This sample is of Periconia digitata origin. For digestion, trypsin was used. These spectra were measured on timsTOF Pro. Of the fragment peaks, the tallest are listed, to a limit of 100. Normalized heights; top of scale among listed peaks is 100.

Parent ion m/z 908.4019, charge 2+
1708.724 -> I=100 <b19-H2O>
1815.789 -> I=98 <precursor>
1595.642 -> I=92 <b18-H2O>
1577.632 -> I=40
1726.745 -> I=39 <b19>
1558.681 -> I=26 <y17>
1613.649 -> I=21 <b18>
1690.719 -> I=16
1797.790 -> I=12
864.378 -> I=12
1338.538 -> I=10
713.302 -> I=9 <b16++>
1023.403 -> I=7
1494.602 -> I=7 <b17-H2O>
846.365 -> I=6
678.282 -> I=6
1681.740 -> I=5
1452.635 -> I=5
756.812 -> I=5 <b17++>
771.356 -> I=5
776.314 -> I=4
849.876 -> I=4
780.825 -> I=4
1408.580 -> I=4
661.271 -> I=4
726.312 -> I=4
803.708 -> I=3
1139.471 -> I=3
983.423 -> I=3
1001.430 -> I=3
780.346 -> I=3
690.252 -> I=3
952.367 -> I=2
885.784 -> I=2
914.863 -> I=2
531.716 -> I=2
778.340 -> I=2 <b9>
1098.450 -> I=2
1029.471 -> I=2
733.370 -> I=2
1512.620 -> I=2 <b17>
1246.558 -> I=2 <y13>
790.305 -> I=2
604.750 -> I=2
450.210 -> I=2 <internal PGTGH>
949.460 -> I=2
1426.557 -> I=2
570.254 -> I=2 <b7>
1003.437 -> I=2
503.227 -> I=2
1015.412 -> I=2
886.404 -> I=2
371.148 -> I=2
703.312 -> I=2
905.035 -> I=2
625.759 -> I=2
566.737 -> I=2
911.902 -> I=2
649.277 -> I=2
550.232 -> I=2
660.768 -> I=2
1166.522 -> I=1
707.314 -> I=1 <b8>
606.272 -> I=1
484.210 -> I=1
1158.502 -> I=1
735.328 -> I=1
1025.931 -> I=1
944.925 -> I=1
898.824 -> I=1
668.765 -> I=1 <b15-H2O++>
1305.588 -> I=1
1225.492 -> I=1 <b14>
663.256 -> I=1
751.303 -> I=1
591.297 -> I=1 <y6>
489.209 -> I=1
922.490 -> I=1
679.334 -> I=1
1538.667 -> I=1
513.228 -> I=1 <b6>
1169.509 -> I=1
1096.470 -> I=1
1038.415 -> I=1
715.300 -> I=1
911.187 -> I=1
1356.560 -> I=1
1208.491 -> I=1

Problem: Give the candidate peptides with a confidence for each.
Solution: DAAPGTGHAGSDTSEASTIA
Probability correct: 0.99
Alternative assignments: none in contention

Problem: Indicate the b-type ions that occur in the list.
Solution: b6, b7, b8, b9, b14, b16, b17, b18 and b19.

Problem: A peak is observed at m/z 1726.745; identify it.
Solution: The signal at m/z 1726.745 corresponds to b19, namely the first 19 residues (DAAPGTGHAGSDTSEASTI), charge 1+.

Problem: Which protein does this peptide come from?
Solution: ABC transporter domain-containing protein (PDIGIT_LOCUS3732, A0A9W4U8C4), residues 23 to 42.

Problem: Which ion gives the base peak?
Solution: The ion b19-H2O gives the peak at m/z 1708.724; it corresponds to the first 19 residues (DAAPGTGHAGSDTSEASTI), charge 1+ after loss of water.